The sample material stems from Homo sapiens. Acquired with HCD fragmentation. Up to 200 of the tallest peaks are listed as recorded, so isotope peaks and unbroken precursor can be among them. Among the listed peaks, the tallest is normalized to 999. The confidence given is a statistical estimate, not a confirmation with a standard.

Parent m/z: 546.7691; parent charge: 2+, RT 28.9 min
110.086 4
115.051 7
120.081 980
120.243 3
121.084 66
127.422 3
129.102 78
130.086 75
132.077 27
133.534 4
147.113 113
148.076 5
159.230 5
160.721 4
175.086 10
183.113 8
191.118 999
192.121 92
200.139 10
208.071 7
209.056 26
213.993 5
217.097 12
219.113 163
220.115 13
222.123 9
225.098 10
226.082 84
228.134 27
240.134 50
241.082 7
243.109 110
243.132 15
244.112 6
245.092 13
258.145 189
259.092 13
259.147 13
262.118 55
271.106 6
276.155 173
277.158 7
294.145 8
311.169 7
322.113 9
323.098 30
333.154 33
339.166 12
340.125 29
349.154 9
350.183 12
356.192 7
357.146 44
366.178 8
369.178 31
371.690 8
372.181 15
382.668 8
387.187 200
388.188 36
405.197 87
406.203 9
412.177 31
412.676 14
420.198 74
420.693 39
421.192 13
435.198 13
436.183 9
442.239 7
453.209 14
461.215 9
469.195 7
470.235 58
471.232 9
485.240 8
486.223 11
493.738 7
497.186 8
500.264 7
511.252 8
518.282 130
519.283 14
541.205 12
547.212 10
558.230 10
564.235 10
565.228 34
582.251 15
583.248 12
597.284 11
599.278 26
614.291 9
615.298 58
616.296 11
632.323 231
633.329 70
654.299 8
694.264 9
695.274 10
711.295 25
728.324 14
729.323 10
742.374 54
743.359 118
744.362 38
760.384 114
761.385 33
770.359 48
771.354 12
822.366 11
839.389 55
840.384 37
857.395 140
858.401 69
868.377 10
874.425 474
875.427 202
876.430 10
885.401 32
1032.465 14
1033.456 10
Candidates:
  AFNQNLEEK (high, 99%)
Monoisotopic mass: 1091.5247 Da | Precursor error: -1.0 ppm | Matched intensity: 82% | Protein: Factor associated with metabolism and energy (CCDC198, Q9NVL8) | Precursor neutral mass: 1091.524 Da | Order not fixed by the main ion series: none
Annotation:
y(1)	147.113
y(2)	276.155
y(3)	405.197
y(4)	518.282
y(5)	632.323
y(6)	760.384
y(7)	874.425
y(8)++	511.252
b(2)	219.113
b(3)	333.154
b(4)	461.215
y(1)-H2O	129.102
y(1)-NH3	130.086
y(2)-H2O	258.145
y(3)-H2O	387.187
y(5)-NH3	615.298
y(6)-H2O	742.374
y(6)-NH3	743.359
y(6)-H2O++	371.690
y(6)-NH3++	372.181
y(7)-NH3	857.395
b(5)-NH3	558.230
a(2)	191.118
internal-NL-CO	200.139
internal-NL	228.134
internal-EE-H2O	241.082
internal-NQ	243.109
internal-LE	243.132
internal-EE	259.092
internal-FN	262.118
internal-QNL	356.192
internal-NQNL	470.235
imm. F	120.081
imm. F M+1	121.084
a(2) M+1	192.121
b(2) M+1	220.115
internal-NQ M+1	244.112
y(2)-H2O M+1	259.147
y(2) M+1	277.158
y(3)-H2O M+1	388.188
y(3) M+1	406.203
y(4) M+1	519.283
y(5)-NH3 M+1	616.296
y(5) M+1	633.329
y(6)-NH3 M+1	744.362
y(6) M+1	761.385
y(7)-NH3 M+1	858.401
y(7) M+1	875.427
y(7) M+2	876.430